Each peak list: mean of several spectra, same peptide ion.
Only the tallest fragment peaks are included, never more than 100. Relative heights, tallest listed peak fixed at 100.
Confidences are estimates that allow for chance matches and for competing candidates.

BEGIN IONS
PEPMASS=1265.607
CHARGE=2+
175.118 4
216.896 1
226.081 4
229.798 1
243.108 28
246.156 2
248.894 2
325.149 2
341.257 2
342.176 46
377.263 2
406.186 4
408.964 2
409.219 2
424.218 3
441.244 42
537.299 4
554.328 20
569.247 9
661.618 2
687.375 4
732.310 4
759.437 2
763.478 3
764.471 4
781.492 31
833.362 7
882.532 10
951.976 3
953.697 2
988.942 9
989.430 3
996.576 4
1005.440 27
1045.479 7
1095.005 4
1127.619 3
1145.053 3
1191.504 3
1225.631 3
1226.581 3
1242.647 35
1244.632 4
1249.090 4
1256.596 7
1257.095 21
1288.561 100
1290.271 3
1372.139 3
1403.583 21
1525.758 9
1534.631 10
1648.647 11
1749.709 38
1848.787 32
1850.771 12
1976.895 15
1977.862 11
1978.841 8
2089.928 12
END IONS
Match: NQVVLKVTNMDPADTATYYC[Carbamidomethyl]AR
Probability: 99%
Chemical formula: C108H172N30O36S2; Theoretical neutral mass: 2529.1992 Da; Intensity explained: 89%; Order not fixed by the main ion series: N1-Q2, A13-D14, T15-A16
Assigned peaks: y_1 (175.118), b_2-NH3 (226.081), b_2 (243.108), y_2 (246.156), b_3-NH3 (325.149), internal VLK (341.257), b_3 (342.176), y_3 (406.186), b_4-NH3 (424.218), b_4 (441.244), b_5-NH3 (537.299), b_5 (554.328), y_4 (569.247), y_5 (732.310), b_7-H2O (763.478), b_7-NH3 (764.471), b_7 (781.492), y_6 (833.362), b_8 (882.532), y_17^2 (988.942), y_17^2 13C (989.430), b_9 (996.576), y_8 (1005.440), y_18^2 (1045.479), y_19^2 (1095.005), b_10 (1127.619), y_10 (1191.504), b_11-NH3 (1225.631), b_11 (1242.647), p-H2O^2 (1256.596), p-NH3^2 (1257.095), y_11 (1288.561), y_12 (1403.583), b_14 (1525.758), y_13 (1534.631), y_14 (1648.647), y_15 (1749.709), y_16 (1848.787), y_17 (1976.895), y_18 (2089.928)

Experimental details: Fragmentation technique: HCD.